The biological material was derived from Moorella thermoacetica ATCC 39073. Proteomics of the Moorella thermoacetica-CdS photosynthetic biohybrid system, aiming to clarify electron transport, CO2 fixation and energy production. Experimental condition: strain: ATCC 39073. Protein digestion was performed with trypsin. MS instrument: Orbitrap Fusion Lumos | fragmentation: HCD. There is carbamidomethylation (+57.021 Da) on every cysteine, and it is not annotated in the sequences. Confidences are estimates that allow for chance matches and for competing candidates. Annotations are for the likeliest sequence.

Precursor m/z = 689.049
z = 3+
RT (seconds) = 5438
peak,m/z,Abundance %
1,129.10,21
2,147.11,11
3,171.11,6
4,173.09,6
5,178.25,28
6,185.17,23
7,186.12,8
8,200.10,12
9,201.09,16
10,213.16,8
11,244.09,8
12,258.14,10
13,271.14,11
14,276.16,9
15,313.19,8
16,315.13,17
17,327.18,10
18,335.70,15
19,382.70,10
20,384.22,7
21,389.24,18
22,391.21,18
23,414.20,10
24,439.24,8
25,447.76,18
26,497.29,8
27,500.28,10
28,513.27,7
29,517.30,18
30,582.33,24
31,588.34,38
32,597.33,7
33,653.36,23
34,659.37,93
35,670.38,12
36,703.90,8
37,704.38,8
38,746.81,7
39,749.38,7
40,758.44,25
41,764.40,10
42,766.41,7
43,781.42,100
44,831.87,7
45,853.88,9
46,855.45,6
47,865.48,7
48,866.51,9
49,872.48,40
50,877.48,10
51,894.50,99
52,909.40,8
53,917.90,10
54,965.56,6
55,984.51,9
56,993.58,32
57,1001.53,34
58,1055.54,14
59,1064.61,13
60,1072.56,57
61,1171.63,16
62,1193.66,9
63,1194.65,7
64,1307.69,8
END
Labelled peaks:
y1 +K: 147.11
y2 +E: 276.16
y3 +L: 389.24
y4 +Q: 517.30
y5 +A: 588.34
y6 +A: 659.37
y7 +V: 758.44
y8 +N: 872.48
y9 +E: 1001.53
y10 +A: 1072.56
y11 +V: 1171.63
b5: 582.33
b6 +A: 653.36
b6++: 327.18
b7 +Q: 781.42
b7++: 391.21
b8 +L: 894.50
b8++: 447.76
b9 +V: 993.58
b9++: 497.29
b10 +A: 1064.61
b11 +E: 1193.66
b11++: 597.33
b12 +N: 1307.69
y1-H2O: 129.10
y2-H2O: 258.14
y4-NH3: 500.28
y10-NH3: 1055.54
b7-NH3: 764.40
b7-NH3++: 382.70
b8-NH3: 877.48
b8-NH3++: 439.24
b15-NH3++: 766.41
a8: 866.51
int(VA): 171.11
int(AE-CO): 173.09
int(LV-CO): 185.17
int(AQ): 200.10
int(AE): 201.09
int(LV): 213.16
int(EN): 244.09
int(AAQ): 271.14
int(AQL): 313.19
int(AEN): 315.13
int(AAQL): 384.22
int(VAEN): 414.20
Possible identities:
1) KPELNAQLVAENVAAQLEK | near certain
Formula: C90H153N25O30
Calculated monoisotopic mass: 2064.1215 Da
Share of listed intensity explained: 85%
From protein: Small ribosomal subunit protein uS3 (rpsC, Q2RFQ3)
Location: 107-125
Organism: Moorella thermoacetica
Stretches of unproven order: K1-N5